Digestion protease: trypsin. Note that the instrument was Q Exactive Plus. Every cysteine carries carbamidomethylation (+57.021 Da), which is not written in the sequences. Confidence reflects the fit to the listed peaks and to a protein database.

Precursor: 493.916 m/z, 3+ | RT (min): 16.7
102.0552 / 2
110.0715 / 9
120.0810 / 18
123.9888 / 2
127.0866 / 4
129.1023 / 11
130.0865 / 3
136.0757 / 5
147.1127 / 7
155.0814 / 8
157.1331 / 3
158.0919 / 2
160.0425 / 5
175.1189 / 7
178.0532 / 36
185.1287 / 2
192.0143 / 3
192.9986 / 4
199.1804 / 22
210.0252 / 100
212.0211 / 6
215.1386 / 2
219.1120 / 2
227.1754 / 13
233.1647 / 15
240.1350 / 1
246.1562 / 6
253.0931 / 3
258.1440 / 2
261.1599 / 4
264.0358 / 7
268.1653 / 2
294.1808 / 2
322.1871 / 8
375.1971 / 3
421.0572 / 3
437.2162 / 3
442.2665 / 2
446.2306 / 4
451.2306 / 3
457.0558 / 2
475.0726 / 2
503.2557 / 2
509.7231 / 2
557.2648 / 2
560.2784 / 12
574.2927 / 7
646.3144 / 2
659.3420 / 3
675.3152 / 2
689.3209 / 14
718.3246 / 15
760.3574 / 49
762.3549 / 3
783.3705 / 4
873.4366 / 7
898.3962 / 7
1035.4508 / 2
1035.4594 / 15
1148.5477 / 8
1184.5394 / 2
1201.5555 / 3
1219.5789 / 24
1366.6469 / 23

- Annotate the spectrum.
  147.1127 = y1 +K, 646.3144 = y5, 783.3705 = y6 +H, 898.3962 = y7 +D, 1035.4594 = y8 +H, 1148.5477 = y9 +L, 1219.5789 = y10 +A, 1366.6469 = y11 +F, 261.1599 = b2 +LF, 129.1023 = y1-H2O, 130.0865 = y1-NH3, 258.1440 = y2-NH3, 509.7231 = y8-NH3²⁺, 675.3152 = y11-NH3²⁺, 233.1647 = a2, 322.1871 = int. ALH, 437.2162 = int. ALHD, 102.0552 = immonium E, 110.0715 = immonium H, 120.0810 = immonium F

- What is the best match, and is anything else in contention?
  LFALHDHNEQQK
Confidence: 99%